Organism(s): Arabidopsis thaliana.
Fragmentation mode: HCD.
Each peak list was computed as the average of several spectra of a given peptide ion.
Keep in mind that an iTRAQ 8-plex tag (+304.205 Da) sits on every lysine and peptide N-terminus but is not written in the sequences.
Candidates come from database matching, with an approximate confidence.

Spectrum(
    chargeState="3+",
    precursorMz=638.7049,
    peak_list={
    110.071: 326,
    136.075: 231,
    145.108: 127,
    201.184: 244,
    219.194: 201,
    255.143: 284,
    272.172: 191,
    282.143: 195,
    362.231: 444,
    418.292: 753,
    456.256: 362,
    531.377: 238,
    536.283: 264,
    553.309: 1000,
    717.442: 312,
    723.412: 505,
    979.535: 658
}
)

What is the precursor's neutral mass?
It comes to 1913.093 Da, via (m/z − 1.00728) × 3.

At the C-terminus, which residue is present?
Arginine, symbol R.

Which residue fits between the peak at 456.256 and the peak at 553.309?
A difference of 97.053 is observed; it matches proline (P), residue mass 97.053.

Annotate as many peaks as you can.
ion	m/z
y2 +PR	272.172
y4 +PS	456.256
y5 +P	553.309
y7 +GI	723.412
b1 +L	418.292
b2 +L	531.377
b4 +GE	717.442
b6 +FD	979.535
y2-NH3	255.143
y5-NH3	536.283
int(PPS)	282.143

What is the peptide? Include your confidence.
LLGEFDLVGIPPSPR (firm)